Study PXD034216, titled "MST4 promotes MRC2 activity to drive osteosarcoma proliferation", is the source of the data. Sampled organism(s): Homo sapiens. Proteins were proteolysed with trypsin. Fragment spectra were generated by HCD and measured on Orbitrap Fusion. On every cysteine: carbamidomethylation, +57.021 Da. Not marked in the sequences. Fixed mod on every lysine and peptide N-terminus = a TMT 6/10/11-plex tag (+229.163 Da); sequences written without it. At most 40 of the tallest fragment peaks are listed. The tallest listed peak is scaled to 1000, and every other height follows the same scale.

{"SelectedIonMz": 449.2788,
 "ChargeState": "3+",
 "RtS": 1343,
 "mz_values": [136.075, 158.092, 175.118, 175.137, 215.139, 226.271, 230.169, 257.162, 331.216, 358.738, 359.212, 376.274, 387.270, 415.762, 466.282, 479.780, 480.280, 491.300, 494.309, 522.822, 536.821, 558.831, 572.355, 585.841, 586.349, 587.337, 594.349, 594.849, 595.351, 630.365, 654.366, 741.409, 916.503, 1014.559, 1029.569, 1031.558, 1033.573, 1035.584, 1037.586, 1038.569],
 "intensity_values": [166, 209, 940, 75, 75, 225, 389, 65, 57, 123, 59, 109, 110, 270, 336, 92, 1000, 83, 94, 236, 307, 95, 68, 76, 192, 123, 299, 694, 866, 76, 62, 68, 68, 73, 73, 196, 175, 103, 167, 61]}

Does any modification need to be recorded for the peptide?
No reportable modification.

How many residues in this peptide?
It has 7 residues.

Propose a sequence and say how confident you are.
EKNELVR (prob. 0.99)

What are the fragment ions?
b4 2+ 480.280 | y1 175.118 | cleaved tag 230.169 | b5 2+ 536.821 | b3 2+ 415.762 | y1-NH3 158.092 | b6 2+ 586.349 | b2 2+ 358.738 | y3 387.270 | y6 2+ 494.309 | y2-NH3 257.162 | b1 359.212 | a1 331.216

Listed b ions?
b1, b2, b3, b4, b5 and b6.